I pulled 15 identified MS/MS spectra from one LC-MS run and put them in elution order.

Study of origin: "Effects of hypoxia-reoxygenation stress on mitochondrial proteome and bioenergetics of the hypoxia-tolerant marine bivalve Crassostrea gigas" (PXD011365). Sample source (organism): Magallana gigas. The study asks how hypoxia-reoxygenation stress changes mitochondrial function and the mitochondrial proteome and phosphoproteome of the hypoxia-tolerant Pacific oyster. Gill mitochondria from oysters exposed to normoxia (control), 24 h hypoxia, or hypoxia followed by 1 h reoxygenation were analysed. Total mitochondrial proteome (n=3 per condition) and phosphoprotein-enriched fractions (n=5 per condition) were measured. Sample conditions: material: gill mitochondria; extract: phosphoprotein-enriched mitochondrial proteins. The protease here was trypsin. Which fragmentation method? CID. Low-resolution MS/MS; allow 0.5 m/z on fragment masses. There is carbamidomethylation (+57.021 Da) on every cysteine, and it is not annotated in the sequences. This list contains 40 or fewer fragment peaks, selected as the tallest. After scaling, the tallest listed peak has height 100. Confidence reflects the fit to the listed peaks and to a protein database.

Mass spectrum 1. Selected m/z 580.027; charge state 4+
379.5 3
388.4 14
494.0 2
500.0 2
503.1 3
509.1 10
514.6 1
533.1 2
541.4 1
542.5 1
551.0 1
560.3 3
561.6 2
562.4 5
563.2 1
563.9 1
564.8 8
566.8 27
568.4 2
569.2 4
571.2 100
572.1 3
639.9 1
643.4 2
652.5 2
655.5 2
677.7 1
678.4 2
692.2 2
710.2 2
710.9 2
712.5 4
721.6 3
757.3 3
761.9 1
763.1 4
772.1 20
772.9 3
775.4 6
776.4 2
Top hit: ERPEPSSDQKEASTPSQTSQK
Certainty: 90%
Monoisotopic mass: 2316.0830 Da; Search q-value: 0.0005
What each peak is: 388.4 = y7^2, 757.3 = y7-H2O, 772.1 = b14^2, 775.4 = y7, 776.4 = y7 13C

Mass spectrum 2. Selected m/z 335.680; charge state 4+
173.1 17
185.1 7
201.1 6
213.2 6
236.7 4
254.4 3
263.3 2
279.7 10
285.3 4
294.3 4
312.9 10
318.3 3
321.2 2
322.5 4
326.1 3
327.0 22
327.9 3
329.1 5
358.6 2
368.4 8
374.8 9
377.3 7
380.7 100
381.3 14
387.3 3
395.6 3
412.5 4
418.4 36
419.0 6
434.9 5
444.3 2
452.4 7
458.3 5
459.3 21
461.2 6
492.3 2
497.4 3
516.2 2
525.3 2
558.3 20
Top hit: SLRDDEVQHIK
Certainty: 99%
Monoisotopic mass: 1338.6892 Da; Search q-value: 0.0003
What each peak is: 173.1 = a2, 201.1 = b2, 312.9 = y5^2, 380.7 = y9^3, 418.4 = y10^3, 525.3 = y4

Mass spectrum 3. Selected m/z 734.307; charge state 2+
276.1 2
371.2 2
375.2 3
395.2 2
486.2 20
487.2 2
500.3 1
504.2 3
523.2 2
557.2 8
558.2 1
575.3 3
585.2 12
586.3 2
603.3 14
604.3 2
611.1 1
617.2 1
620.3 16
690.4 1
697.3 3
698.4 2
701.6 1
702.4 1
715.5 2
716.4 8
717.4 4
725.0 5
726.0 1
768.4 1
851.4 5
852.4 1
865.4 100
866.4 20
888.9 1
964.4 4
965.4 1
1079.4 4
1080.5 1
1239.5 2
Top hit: EVCDVPACSTSDK
Certainty: 99%
Monoisotopic mass: 1466.6017 Da; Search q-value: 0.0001
What each peak is: 371.2 = b3-H2O, 486.2 = b4-H2O, 487.2 = b4-H2O 13C, 504.2 = b4, 575.3 = a5, 585.2 = b5-H2O, 603.3 = b5, 604.3 = b5 13C, 620.3 = y11^2, 697.3 = y6, 698.4 = y6 13C, 865.4 = y8, 866.4 = y8 13C, 964.4 = y9, 965.4 = y9 13C, 1079.4 = y10, 1080.5 = y10 13C, 1239.5 = y11

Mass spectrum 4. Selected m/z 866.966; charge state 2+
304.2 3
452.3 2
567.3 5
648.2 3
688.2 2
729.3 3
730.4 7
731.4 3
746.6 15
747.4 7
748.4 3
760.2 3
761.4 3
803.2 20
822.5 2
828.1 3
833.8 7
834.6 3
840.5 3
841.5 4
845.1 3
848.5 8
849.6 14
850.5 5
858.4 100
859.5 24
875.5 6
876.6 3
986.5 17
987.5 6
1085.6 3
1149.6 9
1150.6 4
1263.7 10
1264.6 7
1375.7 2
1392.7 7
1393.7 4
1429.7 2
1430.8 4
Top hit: KLVENYKPLTNEER
Certainty: 99%
Monoisotopic mass: 1731.9155 Da; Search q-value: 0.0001
What each peak is: 304.2 = y2, 452.3 = b4-H2O, 567.3 = b5-NH3, 648.2 = y5, 729.3 = b6-H2O, 730.4 = b6-NH3, 731.4 = b6-NH3 13C, 746.6 = y12^2, 747.4 = b6, 748.4 = b6 13C, 761.4 = y6, 803.2 = y13^2, 840.5 = y7-H2O, 841.5 = y7-NH3, 858.4 = y7, 859.5 = y7 13C, 875.5 = b7, 876.6 = b7 13C, 986.5 = y8, 987.5 = y8 13C, 1085.6 = b9, 1149.6 = y9, 1150.6 = y9 13C, 1263.7 = y10, 1264.6 = y10 13C, 1375.7 = y11-NH3, 1392.7 = y11, 1393.7 = y11 13C, 1429.7 = b12

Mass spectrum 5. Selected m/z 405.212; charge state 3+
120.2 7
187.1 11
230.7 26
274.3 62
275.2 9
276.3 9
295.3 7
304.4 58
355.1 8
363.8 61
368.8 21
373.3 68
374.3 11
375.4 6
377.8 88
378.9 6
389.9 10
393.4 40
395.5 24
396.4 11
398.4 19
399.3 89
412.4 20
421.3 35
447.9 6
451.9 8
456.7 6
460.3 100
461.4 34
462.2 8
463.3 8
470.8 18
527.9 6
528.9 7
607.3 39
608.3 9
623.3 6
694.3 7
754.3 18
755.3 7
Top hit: FKESDFSVVR
Certainty: 99%
Monoisotopic mass: 1212.6139 Da; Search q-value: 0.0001
What each peak is: 187.1 = y3^2, 230.7 = y4^2, 274.3 = y2, 304.4 = y5^2 or b5^2, 368.8 = b6-H2O^2, 373.3 = y3, 374.3 = y3 13C, 377.8 = b6^2, 399.3 = precursor-H2O^3, 412.4 = b7-H2O^2, 421.3 = b7^2, 460.3 = y4, 461.4 = y4 13C, 470.8 = b8^2, 607.3 = y5 or b5, 754.3 = b6, 755.3 = b6 13C

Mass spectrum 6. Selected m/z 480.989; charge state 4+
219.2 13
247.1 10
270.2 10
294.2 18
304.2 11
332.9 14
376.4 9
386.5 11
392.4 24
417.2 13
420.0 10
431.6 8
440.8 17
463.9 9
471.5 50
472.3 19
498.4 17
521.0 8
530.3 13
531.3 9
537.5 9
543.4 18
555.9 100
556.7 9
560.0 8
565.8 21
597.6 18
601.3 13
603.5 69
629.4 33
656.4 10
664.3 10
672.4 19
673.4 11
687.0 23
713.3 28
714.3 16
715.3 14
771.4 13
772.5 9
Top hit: IIHGQDFDDESIKEFK
Certainty: 99%
Monoisotopic mass: 1919.9265 Da; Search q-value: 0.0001
What each peak is: 294.2 = y2, 376.4 = y6^2, 440.8 = y7^2, 463.9 = b8^2, 498.4 = y8^2, 521.0 = b9^2, 555.9 = y9^2, 603.5 = y15^3, 629.4 = y10^2 or b11^2, 664.3 = y5 or b6, 687.0 = y11^2

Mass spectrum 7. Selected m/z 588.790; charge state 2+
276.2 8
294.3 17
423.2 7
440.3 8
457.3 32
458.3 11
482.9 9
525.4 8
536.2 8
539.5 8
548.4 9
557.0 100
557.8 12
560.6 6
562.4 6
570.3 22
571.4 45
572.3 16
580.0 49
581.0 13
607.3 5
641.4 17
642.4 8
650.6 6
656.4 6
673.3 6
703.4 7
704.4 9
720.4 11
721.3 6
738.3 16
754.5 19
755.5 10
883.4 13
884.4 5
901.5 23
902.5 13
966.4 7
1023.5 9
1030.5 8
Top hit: M[Oxidation]QM[Oxidation]LALYFK
Certainty: 99%
Monoisotopic mass: 1175.5719 Da; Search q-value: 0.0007
What each peak is: 276.2 = b2 or y2-H2O, 294.3 = y2, 423.2 = b3, 440.3 = y3-NH3, 457.3 = y3, 458.3 = y3 13C, 536.2 = b4, 570.3 = y4, 580.0 = precursor-H2O^2, 607.3 = b5, 641.4 = y5, 642.4 = y5 13C, 703.4 = b6-NH3, 720.4 = b6, 721.3 = b6 13C, 754.5 = y6, 755.5 = y6 13C, 883.4 = b7, 901.5 = y7, 902.5 = y7 13C, 1030.5 = b8

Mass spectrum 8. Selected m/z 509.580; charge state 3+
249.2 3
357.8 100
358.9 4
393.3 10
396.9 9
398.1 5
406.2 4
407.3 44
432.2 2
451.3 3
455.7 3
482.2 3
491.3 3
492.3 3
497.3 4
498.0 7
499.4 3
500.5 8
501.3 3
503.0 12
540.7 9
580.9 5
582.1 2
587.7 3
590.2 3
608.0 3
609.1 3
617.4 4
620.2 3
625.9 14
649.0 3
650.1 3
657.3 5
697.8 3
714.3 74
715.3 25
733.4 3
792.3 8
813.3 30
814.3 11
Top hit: HCSLTDVPDDVLR
Certainty: 90%
Monoisotopic mass: 1525.7195 Da; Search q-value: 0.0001
What each peak is: 357.8 = y6^2 or b6^2, 407.3 = y7^2 or b7^2, 498.0 = b4, 617.4 = y5, 620.2 = b11^2, 714.3 = y6 or b6, 813.3 = y7 or b7

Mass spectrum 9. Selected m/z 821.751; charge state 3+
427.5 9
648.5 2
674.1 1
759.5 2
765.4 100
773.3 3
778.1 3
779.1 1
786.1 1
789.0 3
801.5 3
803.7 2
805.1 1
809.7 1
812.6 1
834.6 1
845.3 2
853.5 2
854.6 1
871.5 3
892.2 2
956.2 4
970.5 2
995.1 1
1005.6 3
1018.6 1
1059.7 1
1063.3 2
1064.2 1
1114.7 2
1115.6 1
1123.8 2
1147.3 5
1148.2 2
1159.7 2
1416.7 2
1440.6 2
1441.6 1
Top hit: VAPADVQDICVGNVGDPRPAVSAR
Certainty: 90%
Monoisotopic mass: 2462.2336 Da; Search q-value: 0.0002
What each peak is: 427.5 = y8^2, 765.4 = y22^3, 778.1 = y15^2, 789.0 = y23^3, 892.2 = y17^2, 956.2 = y18^2, 1005.6 = y19^2, 1063.3 = y20^2, 1147.3 = y22^2

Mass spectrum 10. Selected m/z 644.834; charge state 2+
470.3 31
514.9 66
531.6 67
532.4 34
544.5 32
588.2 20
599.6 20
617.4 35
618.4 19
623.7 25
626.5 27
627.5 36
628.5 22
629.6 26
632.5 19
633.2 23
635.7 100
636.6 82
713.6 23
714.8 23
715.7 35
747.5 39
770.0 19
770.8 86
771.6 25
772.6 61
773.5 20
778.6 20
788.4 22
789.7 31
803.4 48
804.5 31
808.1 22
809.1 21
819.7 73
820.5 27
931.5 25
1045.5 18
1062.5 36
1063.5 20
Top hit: LLMQGEFPEPK
Certainty: 99%
Monoisotopic mass: 1287.6533 Da; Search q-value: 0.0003
What each peak is: 470.3 = y4, 617.4 = y5, 635.7 = precursor-H2O^2, 803.4 = y7, 804.5 = y7 13C, 931.5 = y8, 1045.5 = b9 or y9-NH3, 1062.5 = y9, 1063.5 = y9 13C

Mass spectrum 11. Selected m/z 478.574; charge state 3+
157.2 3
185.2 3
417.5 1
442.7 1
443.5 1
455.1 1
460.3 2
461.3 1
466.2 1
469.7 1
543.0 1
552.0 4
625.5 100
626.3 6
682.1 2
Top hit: ALFEWAYDYKK
Certainty: 90%
Monoisotopic mass: 1432.7027 Da; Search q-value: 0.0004
What each peak is: 157.2 = a2, 185.2 = b2, 552.0 = y8^2, 625.5 = y9^2, 682.1 = y10^2

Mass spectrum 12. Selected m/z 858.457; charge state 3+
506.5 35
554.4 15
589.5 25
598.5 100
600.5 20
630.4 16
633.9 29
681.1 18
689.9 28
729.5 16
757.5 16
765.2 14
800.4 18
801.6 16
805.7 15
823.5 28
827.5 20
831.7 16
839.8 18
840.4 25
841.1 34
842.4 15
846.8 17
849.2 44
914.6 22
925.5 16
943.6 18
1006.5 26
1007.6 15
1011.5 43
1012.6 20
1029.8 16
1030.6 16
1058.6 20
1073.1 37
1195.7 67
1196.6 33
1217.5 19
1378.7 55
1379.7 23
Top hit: ELTDYPKPYTVAPSPSGGILLQAR
Certainty: 90%
Monoisotopic mass: 2572.3537 Da; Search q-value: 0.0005
What each peak is: 506.5 = y10^2, 554.4 = b9^2, 589.5 = y12-H2O^2, 598.5 = y12^2, 600.5 = y5, 633.9 = y13^2, 681.1 = b12-H2O^2, 689.9 = b12^2, 729.5 = b13-H2O^2, 827.5 = y8, 914.6 = y9, 1011.5 = y10, 1012.6 = y10 13C, 1058.6 = y20^2, 1195.7 = y12, 1196.6 = y12 13C, 1378.7 = b12, 1379.7 = b12 13C

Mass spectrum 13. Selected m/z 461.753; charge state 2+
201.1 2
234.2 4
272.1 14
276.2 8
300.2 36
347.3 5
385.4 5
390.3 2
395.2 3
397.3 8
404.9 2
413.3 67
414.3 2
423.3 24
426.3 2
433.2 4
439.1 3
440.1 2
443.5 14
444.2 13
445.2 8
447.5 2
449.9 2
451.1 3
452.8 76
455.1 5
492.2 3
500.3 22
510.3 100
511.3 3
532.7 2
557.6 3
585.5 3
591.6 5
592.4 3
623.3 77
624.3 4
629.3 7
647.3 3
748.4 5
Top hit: [Acetyl]-SGLISFTR
Certainty: 98%
Monoisotopic mass: 921.4920 Da; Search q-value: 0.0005
What each peak is: 272.1 = a3, 276.2 = y2, 300.2 = b3, 395.2 = b4-H2O, 397.3 = y7^2, 413.3 = b4, 414.3 = b4 13C, 423.3 = y3, 452.8 = precursor-H2O^2, 492.2 = y4-H2O, 500.3 = b5, 510.3 = y4, 511.3 = y4 13C, 623.3 = y5, 624.3 = y5 13C, 629.3 = b6-H2O, 647.3 = b6, 748.4 = b7

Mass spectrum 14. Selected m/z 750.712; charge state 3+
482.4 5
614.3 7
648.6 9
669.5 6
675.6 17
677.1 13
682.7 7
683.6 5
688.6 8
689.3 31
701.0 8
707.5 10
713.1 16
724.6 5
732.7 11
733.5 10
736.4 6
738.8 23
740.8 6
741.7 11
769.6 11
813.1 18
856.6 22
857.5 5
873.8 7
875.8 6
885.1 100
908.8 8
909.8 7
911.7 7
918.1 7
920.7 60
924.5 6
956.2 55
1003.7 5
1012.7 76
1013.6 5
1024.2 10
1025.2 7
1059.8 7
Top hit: ILLAAGSSIEPYWEMYAAHK
Certainty: 90%
Monoisotopic mass: 2249.1191 Da; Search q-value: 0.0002
What each peak is: 482.4 = b5, 648.6 = y10^2, 675.6 = y18^3, 713.1 = y11^2 or y19^3, 769.6 = y12^2, 813.1 = y13^2, 856.6 = y14^2, 885.1 = y15^2, 920.7 = y16^2, 956.2 = y17^2, 1012.7 = y18^2

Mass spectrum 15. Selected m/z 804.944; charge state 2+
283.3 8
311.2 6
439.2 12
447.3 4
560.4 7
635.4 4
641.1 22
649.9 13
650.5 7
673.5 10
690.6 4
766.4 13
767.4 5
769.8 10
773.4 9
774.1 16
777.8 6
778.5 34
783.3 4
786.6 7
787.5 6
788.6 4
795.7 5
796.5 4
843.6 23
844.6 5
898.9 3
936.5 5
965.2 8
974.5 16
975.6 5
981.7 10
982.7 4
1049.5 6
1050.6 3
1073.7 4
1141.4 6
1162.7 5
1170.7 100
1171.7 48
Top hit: FYQPVMGIILQTAK
Certainty: 99%
Monoisotopic mass: 1607.8745 Da; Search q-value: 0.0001
What each peak is: 283.3 = a2, 311.2 = b2, 439.2 = b3, 447.3 = y4, 560.4 = y5, 635.4 = b5, 641.1 = y12-H2O^2, 649.9 = y12^2, 673.5 = y6, 766.4 = b6, 767.4 = b6 13C, 786.6 = y7, 843.6 = y8, 844.6 = y8 13C, 936.5 = b8, 974.5 = y9, 975.6 = y9 13C, 1049.5 = b9, 1050.6 = b9 13C, 1073.7 = y10, 1162.7 = b10, 1170.7 = y11, 1171.7 = y11 13C